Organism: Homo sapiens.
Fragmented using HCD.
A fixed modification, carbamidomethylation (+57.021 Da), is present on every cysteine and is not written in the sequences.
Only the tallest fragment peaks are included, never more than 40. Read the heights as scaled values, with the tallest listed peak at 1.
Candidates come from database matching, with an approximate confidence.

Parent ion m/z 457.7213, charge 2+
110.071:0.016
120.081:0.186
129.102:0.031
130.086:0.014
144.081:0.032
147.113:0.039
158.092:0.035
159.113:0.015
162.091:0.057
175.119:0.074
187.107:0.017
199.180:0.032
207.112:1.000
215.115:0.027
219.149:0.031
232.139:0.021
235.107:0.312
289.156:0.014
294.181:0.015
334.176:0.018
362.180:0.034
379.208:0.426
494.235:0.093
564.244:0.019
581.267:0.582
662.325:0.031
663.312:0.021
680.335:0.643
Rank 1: SFVSDFGR [near certain, 99%]
PTMs: none; Intensity explained: 93%; Backbone bonds with an ion: 6 of 7; Source protein: Melanocortin-2 receptor accessory protein 2 (MRAP2, Q96G30); Protein positions: 89-96; Neutral mass: 913.428 Da
Peak assignments: immonium F = 120.081 | y1-NH3 = 158.092 | int. VS-CO = 159.113 | y1 = 175.119 | int. VS = 187.107 | a2 = 207.112 | y2-NH3 = 215.115 | y2 = 232.139 | b2 = 235.107 | b3 = 334.176 | y3-NH3 = 362.180 | y3 = 379.208 | y4 = 494.235 | y5-NH3 = 564.244 | y5 = 581.267 | y6-H2O = 662.325 | y6-NH3 = 663.312 | y6 = 680.335